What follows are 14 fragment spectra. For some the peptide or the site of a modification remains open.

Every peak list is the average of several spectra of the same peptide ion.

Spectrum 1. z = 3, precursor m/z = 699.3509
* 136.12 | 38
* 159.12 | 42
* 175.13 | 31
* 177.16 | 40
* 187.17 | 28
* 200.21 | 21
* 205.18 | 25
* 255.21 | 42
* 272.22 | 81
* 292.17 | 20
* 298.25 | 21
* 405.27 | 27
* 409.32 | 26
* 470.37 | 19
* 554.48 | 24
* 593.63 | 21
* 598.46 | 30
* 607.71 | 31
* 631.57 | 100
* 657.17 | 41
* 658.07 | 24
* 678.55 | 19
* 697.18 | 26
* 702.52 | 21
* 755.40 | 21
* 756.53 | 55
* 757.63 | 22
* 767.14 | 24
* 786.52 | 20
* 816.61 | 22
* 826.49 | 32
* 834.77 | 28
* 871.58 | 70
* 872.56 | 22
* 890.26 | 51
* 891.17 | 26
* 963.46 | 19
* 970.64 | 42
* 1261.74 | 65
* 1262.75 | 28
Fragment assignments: Imm-W 159.12, y1 175.13, y3²⁺ 187.17, a2 272.22, y4 470.37, y11²⁺ 554.48, y6 598.46, y13²⁺ 631.57, y14²⁺ 697.18, y8 756.53, y8 M+1 757.63, y16²⁺ 834.77, y9 871.58, y9 M+1 872.56, y10 970.64, y13 1261.74, y13 M+1 1262.75
Top candidate: WIQEFMPGHVDSAGAPVVR (very high, 99%)

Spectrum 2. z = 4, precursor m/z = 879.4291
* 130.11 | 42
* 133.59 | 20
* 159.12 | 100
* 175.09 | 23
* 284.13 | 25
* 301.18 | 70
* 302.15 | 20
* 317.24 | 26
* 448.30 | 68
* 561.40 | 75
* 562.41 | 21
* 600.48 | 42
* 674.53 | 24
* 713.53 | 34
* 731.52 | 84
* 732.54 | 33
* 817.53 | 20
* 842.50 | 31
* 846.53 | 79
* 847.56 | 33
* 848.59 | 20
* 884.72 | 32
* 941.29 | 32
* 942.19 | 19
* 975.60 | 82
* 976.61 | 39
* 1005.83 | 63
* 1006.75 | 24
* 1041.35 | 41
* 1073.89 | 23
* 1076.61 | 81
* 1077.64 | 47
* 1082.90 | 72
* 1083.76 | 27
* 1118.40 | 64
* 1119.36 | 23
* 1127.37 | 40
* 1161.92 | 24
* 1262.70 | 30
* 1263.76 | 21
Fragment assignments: Imm-W 159.12, y1 175.09, b2-NH3 284.13, b2 301.18, y3 317.24, y4 448.30, y5 561.40, y5 M+1 562.41, b5 600.48, y6 674.53, b6 or y7-H2O 713.53, y7 731.52, y7 M+1 732.54, b7 842.50, y8 846.53, y8 M+1 847.56, b15²⁺ 884.72, b16²⁺ 941.29, y9 975.60, y9 M+1 976.61, b17²⁺ or y27³⁺ 1005.83, b18²⁺ 1041.35, y10 1076.61, y10 M+1 1077.64, b20²⁺ 1127.37, y11 1262.70, y11 M+1 1263.76
Top candidate: YHSLVIEQETFPHDALEATAWTEDGLIMAAR (very high, 99%)

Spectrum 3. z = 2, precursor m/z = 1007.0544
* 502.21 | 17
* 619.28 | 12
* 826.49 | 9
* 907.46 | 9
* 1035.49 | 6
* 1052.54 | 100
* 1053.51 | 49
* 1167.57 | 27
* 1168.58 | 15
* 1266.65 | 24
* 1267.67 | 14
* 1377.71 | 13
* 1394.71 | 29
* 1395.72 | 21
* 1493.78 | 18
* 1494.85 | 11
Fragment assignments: b5-H2O 502.21, b6 619.28, y7 826.49, y9-NH3 1035.49, y9 1052.54, y9 M+1 1053.51, y10 1167.57, y10 M+1 1168.58, y11 1266.65, y11 M+1 1267.67, y12-NH3 1377.71, y12 1394.71, y12 M+1 1395.72, y13 1493.78, y13 M+1 1494.85
Top candidate: YLATAVQVDPERPVLVDK (high, 90%)

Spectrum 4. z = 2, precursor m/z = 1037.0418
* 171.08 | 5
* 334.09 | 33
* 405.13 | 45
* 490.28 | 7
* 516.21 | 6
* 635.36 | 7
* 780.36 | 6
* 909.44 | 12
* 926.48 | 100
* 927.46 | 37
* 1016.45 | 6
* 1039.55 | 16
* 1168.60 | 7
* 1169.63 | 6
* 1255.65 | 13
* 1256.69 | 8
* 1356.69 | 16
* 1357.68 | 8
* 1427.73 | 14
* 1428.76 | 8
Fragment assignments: b2 334.09, b3 405.13, a4 490.28, y9-NH3 909.44, y9 926.48, y9 M+1 927.46, b9-H2O 1016.45, y10 1039.55, y11 1168.60, y11 M+1 1169.63, y12 1255.65, y12 M+1 1256.69, y13 1356.69, y13 M+1 1357.68, y14 1427.73, y14 M+1 1428.76
Top candidate: WFALQATSEIPGNVANVQK (high, 90%)

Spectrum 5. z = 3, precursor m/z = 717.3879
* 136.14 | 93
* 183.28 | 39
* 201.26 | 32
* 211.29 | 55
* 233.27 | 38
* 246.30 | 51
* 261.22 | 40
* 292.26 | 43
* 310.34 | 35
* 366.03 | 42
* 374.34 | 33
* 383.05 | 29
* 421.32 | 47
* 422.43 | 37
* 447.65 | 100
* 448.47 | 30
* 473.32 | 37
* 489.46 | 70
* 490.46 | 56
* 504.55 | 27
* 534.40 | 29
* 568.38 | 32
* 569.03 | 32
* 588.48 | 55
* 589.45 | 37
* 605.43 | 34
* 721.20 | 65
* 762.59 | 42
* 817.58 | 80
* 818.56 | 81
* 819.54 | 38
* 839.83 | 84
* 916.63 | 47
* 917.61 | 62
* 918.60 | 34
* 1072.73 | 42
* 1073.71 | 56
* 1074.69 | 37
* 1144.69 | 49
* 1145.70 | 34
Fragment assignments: Imm-Y 136.14, a2 233.27, y2 246.30, b2 261.22, b3 374.34, b7²⁺ 383.05, b4 473.32, y5 489.46, y6 588.48, y15²⁺ 762.59, y8 818.56, y8 M+1 819.54, y17²⁺ 839.83, y9 917.61, y9 M+1 918.60, y11 1073.71, y11 M+1 1074.69, y12 1144.69, y12 M+1 1145.70
Top candidate: YPLVPGHEIAGVVTQ[Deamidated]VGADVK (very high, 99%)

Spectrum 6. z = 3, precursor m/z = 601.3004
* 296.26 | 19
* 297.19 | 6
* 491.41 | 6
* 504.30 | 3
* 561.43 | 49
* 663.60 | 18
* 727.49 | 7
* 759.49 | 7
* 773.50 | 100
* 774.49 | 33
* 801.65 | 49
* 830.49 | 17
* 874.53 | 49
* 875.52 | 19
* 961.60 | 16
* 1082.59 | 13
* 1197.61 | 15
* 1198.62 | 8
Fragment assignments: b3-H2O 296.26, y5 561.43, y12²⁺ 663.60, y7 773.50, y7 M+1 774.49, y14²⁺ 801.65, y8 874.53, y8 M+1 875.52, y10 1082.59, y11 1197.61, y11 M+1 1198.62
Top candidate: VTLYQDAHTPDAFAPR (high, 90%)

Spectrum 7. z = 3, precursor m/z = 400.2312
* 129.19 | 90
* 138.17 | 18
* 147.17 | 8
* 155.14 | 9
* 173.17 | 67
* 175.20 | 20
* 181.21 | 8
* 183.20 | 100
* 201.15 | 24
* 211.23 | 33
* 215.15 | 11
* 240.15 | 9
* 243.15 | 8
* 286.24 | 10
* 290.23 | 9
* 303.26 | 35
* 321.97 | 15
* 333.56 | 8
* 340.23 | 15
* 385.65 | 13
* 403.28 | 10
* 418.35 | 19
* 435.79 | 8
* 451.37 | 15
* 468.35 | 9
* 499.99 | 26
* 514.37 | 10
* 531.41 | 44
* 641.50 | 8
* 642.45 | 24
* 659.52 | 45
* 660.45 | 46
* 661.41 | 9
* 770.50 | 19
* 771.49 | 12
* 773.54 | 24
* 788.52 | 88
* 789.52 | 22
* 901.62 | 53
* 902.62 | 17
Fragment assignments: y1-H2O 129.19, y1 147.17, a2 173.17, b2-H2O 183.20, b2 201.15, y2-NH3 286.24, y2 303.26, y8³⁺ 333.56, y3 418.35, y7²⁺ 451.37, y8²⁺ 499.99, y4-NH3 514.37, y4 531.41, y5-H2O 641.50, y5-NH3 642.45, y5 659.52, y6-H2O 770.50, y6 788.52, y6 M+1 789.52, y7 901.62, y7 M+1 902.62
Top candidate: VTPLEQLDRK (very high, 99%)

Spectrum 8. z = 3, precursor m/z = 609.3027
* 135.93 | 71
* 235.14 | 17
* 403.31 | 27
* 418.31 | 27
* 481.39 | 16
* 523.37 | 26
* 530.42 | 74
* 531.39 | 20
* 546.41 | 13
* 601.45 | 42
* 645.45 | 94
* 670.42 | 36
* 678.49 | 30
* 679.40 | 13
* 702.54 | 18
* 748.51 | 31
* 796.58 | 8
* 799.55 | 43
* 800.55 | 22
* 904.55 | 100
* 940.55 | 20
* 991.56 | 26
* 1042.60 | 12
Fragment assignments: b3 403.31, b7²⁺ 418.31, b9-H2O²⁺ 481.39, y4 530.42, y4 M+1 531.39, b5 601.45, y5 645.45, b6 748.51, y8 904.55, y9 991.56
Top candidate: VRFPTM[Oxidation]SSGAMDLLER (high, 90%)

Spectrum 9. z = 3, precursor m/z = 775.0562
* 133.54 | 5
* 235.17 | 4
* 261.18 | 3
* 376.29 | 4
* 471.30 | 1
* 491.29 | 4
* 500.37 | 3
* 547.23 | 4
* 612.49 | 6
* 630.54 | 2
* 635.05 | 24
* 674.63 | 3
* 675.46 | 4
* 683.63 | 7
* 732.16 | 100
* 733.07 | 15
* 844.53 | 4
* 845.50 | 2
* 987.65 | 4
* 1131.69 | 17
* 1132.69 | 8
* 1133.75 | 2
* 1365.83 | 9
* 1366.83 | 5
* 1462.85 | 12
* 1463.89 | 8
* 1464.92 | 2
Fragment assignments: b4-NH3 547.23, y6 612.49, y12²⁺ 635.05, y13²⁺ 683.63, y14²⁺ 732.16, y9 987.65, y11 1131.69, y11 M+1 1132.69, y13 1365.83, y13 M+1 1366.83, y14 1462.85, y14 M+1 1463.89
Top candidate: WDDM[Oxidation]LALPPHGSEVFIGGLPR (moderate, 75%); or W[Oxidation]DDMLALPPHGSEVFIGGLPR (very low, 10%)
The fragments leave the site open.

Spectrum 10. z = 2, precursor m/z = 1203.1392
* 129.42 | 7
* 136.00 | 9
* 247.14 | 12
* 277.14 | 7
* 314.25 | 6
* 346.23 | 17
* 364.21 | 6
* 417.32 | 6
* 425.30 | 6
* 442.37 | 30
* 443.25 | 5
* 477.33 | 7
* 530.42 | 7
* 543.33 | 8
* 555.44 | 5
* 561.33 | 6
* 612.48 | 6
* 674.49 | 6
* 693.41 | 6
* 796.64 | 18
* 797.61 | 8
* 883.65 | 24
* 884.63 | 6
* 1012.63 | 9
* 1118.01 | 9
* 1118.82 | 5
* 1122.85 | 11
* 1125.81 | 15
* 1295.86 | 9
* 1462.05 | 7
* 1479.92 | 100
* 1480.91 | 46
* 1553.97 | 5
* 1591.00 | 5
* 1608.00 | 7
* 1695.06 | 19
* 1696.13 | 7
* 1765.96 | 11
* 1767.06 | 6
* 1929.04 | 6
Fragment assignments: b2-H2O 247.14, b3-H2O 346.23, b3 364.21, y4-NH3 425.30, y4 442.37, y4 M+1 443.25, b4 477.33, y5 555.44, b6-H2O 693.41, y8 796.64, y8 M+1 797.61, y9 883.65, y9 M+1 884.63, y10 1012.63, y11 1125.81, y13 1295.86, y15-H2O 1462.05, y15 1479.92, y15 M+1 1480.91, y16-NH3 1591.00, y16 1608.00, y17 1695.06, y17 M+1 1696.13, y18 1765.96, y18 M+1 1767.06, y19 1929.04
Top candidate: YTVLYASQPSGLLESPSGLPLGR (very high, 99%)

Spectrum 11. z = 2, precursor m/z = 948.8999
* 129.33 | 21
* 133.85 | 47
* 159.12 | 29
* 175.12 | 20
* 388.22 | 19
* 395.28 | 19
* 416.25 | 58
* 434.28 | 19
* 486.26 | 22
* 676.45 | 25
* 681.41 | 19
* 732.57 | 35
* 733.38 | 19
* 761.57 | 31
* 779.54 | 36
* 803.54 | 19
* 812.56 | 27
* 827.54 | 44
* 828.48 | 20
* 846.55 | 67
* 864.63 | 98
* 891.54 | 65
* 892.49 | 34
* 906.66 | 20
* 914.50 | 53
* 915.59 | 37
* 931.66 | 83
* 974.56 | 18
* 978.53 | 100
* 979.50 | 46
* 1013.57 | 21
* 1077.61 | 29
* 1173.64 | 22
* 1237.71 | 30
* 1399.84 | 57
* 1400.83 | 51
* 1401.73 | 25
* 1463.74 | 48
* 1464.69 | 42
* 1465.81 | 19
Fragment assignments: y1 175.12, b3-H2O 416.25, b3 or y3-NH3 434.28, y5 681.41, y12²⁺ 732.57, y13-H2O²⁺ 803.54, y13²⁺ 812.56, y7 891.54, y7 M+1 892.49, y8 978.53, y8 M+1 979.50, y9 1077.61, y10 1237.71, y12 1463.74, y12 M+1 1464.69
Top candidate: WSC[Carbamidomethyl]PEC[Carbamidomethyl]VSPLTEM[Oxidation]ER (very high, 99%)

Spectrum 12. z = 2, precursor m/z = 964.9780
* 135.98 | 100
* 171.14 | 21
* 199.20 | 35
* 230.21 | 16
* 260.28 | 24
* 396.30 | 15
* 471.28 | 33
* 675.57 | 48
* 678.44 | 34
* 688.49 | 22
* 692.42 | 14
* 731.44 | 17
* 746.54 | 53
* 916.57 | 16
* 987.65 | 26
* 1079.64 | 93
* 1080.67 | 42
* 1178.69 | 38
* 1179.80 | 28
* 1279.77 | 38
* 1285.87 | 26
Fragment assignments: y2 260.28, y7 675.57, y8 746.54, y11 1079.64, y11 M+1 1080.67, y12 1178.69, y12 M+1 1179.80, y13 1279.77
Top candidate: YVEEETVDFAAATTAALK (high, 90%)

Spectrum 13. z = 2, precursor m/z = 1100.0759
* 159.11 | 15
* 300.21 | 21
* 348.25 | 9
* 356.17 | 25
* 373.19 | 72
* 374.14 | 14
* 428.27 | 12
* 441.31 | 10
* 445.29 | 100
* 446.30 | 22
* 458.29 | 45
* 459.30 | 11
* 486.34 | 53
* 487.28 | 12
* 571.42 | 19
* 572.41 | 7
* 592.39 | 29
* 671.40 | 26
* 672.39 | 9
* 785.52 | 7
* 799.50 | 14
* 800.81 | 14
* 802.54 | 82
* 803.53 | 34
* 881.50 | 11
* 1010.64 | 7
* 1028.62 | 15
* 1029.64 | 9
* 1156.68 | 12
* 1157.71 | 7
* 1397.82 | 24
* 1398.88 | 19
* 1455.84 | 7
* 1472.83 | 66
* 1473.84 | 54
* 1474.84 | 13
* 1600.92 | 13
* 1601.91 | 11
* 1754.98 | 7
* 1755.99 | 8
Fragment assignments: y3 348.25, b3-NH3 356.17, b3 373.19, b3 M+1 374.14, y4-NH3 428.27, y4 445.29, y4 M+1 446.30, a4 458.29, b4 486.34, b4 M+1 487.28, a5 571.42, y5 592.39, y7-NH3 785.52, y15²⁺ 800.81, y7 802.54, y7 M+1 803.53, b8 881.50, b13 1397.82, b13 M+1 1398.88, y14-NH3 1455.84, y14 1472.83, y14 M+1 1473.84, y15 1600.92, y15 M+1 1601.91, b16 1754.98, b16 M+1 1755.99
Top candidate: WADIIKPGSVNTDPIFPSNK (high, 90%)

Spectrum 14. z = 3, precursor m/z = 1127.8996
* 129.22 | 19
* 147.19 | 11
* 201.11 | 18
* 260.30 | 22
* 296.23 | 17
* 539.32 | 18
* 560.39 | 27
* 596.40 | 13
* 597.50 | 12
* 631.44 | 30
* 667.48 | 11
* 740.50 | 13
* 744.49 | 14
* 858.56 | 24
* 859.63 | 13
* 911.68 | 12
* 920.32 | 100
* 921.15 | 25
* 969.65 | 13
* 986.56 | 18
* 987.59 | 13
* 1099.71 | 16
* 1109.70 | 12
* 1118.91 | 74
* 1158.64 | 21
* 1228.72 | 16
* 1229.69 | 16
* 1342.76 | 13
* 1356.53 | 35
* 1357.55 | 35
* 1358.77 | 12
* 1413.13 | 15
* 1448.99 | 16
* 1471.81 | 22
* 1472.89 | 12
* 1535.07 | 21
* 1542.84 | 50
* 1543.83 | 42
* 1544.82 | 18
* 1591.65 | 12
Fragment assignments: y1-H2O 129.22, y1 147.19, b2 201.11, y2 260.30, b3-H2O 296.23, b6-H2O 539.32, y6 560.39, y7 631.44, y8 744.49, y18-H2O²⁺ 911.68, y18²⁺ 920.32, y10-H2O 969.65, y10 987.59, b11 1158.64, y12 1229.69, b13 1342.76, y26²⁺ 1356.53, y13 1358.77, y27²⁺ 1413.13, y28²⁺ 1448.99, b14 1471.81, b14 M+1 1472.89, y30²⁺ 1535.07, b15 1542.84, b15 M+1 1543.83, y15 1544.82, y31²⁺ 1591.65
Top candidate: VTLGDALSMNRPSEAPPTSVEELQN[Deamidated]LAGGADIK (low, 60%); or VTLGDALSMNRPSEAPPTSVEELQ[Deamidated]NLAGGADIK (low, 40%)
The fragments leave the site open.

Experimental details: The sample was taken from Zea mays. The method of fragmentation was HCD. Expect fragment mass errors of up to 0.5 m/z.